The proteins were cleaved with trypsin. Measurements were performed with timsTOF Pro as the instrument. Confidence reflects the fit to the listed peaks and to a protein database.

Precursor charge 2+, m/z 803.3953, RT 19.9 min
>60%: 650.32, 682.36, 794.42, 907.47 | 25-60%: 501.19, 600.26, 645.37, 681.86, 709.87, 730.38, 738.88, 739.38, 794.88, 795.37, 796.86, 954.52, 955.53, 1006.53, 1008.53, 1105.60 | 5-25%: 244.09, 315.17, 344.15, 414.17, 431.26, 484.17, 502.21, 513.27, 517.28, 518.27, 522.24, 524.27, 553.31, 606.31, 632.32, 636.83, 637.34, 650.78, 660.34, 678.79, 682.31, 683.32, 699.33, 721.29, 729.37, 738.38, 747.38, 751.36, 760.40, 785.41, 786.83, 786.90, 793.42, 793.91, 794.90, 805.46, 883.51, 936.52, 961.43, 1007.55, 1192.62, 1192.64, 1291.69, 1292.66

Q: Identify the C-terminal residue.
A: Lysine, K.

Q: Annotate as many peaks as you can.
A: 517.28 -> y(5); 645.37 -> y(6); 760.40 -> y(7); 907.47 -> y(8); 1006.53 -> y(9); 1105.60 -> y(10); 553.31 -> y(10)²⁺; 1291.69 -> y(12); 681.86 -> y(13)²⁺; 244.09 -> b(2); 501.19 -> b(5); 600.26 -> b(6); 699.33 -> b(7); 961.43 -> b(9); 637.34 -> y(12)-H2O²⁺; 484.17 -> b(5)-NH3; 682.31 -> b(7)-NH3; 794.88 -> prec-NH3²⁺; 682.36 -> y(13)²⁺ isotope

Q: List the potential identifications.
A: NEAGEVVFDKNGQAK (prob. 99%)